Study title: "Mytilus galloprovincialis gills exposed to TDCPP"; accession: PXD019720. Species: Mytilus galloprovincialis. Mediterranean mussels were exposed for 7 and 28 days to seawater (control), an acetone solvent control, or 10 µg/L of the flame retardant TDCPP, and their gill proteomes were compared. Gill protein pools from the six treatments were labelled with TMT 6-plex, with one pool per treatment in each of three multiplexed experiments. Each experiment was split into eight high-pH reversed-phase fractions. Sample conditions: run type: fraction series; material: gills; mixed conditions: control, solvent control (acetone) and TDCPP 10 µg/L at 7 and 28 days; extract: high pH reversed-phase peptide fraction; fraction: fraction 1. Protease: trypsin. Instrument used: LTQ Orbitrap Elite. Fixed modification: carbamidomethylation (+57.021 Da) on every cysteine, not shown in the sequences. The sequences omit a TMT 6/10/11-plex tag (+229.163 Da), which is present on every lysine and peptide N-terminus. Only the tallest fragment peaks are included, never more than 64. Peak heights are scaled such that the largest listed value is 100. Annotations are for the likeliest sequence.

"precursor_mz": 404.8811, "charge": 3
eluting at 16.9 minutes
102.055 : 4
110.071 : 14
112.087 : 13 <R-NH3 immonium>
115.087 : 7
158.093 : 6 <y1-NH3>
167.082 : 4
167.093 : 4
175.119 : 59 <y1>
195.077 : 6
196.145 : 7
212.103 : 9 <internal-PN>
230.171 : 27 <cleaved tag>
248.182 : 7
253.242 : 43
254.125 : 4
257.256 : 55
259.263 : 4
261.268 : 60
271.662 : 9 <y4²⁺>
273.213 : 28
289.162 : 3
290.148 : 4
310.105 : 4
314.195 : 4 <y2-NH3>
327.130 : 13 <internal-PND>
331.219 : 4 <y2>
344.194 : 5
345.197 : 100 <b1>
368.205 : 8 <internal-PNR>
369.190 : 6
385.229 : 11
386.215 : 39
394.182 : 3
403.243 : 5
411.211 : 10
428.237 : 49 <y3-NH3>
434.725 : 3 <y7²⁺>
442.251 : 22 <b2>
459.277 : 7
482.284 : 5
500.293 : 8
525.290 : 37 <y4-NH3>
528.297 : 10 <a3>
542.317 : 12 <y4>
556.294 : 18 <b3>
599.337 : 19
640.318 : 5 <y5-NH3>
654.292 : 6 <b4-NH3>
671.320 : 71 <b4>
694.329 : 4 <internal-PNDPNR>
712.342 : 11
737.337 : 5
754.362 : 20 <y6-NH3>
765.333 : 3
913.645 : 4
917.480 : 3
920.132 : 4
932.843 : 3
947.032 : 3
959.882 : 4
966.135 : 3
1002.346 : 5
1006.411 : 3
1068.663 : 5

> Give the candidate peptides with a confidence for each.
DPNDPNRR - confident

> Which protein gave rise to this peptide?
Uncharacterized protein (MGAL_10B084930, A0A8B6HA86), residues 258 to 265.

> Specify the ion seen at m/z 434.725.
That's y7²⁺ at m/z 434.725, in other words the last 7 residues (PNDPNRR), charge 2+.